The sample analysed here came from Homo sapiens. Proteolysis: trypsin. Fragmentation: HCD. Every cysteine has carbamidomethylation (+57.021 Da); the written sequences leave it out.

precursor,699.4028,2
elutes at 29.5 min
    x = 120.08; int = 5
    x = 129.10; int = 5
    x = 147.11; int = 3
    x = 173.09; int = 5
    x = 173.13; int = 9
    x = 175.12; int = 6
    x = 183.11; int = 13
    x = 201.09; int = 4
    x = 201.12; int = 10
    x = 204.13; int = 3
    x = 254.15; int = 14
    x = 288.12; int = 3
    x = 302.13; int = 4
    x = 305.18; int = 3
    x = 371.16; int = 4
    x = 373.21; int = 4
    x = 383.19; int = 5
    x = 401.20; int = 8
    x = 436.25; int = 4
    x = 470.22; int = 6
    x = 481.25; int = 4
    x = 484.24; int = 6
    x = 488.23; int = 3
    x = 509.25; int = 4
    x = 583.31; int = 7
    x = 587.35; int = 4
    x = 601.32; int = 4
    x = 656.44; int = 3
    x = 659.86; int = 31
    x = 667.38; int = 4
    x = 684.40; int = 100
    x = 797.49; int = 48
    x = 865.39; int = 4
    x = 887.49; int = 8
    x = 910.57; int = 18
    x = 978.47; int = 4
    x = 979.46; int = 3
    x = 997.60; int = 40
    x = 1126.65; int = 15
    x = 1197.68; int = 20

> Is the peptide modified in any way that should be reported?
Yes. Reportable: deamidation on Q4.

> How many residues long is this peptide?
13 residues long.

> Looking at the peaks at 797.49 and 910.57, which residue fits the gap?
Peak-to-peak difference 113.08; matches leucine or isoleucine (L/I), residue mass 113.08.

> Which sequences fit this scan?
VTAQ[+0.9840]SIIPGILER
Assignment confidence: secure
Other candidates: none

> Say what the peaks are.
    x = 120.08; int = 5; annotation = ?
    x = 129.10; int = 5; annotation = ?
    x = 147.11; int = 3; annotation = ?
    x = 173.09; int = 5; annotation = int(TA)
    x = 173.13; int = 9; annotation = a2
    x = 175.12; int = 6; annotation = y1
    x = 183.11; int = 13; annotation = b2-H2O
    x = 201.09; int = 4; annotation = int(AQ[+0.9840])
    x = 201.12; int = 10; annotation = b2
    x = 204.13; int = 3; annotation = ?
    x = 254.15; int = 14; annotation = b3-H2O
    x = 288.12; int = 3; annotation = int(AQ[+0.9840]S)
    x = 302.13; int = 4; annotation = int(TAQ[+0.9840])
    x = 305.18; int = 3; annotation = ?
    x = 371.16; int = 4; annotation = ?
    x = 373.21; int = 4; annotation = a4
    x = 383.19; int = 5; annotation = b4-H2O
    x = 401.20; int = 8; annotation = b4
    x = 436.25; int = 4; annotation = ?
    x = 470.22; int = 6; annotation = b5-H2O
    x = 481.25; int = 4; annotation = ?
    x = 484.24; int = 6; annotation = ?
    x = 488.23; int = 3; annotation = b5
    x = 509.25; int = 4; annotation = ?
    x = 583.31; int = 7; annotation = b6-H2O
    x = 587.35; int = 4; annotation = y5
    x = 601.32; int = 4; annotation = b6
    x = 656.44; int = 3; annotation = ?
    x = 659.86; int = 31; annotation = ?
    x = 667.38; int = 4; annotation = y6-NH3
    x = 684.40; int = 100; annotation = y6
    x = 797.49; int = 48; annotation = y7
    x = 865.39; int = 4; annotation = ?
    x = 887.49; int = 8; annotation = ?
    x = 910.57; int = 18; annotation = y8
    x = 978.47; int = 4; annotation = ?
    x = 979.46; int = 3; annotation = ?
    x = 997.60; int = 40; annotation = y9
    x = 1126.65; int = 15; annotation = y10
    x = 1197.68; int = 20; annotation = y11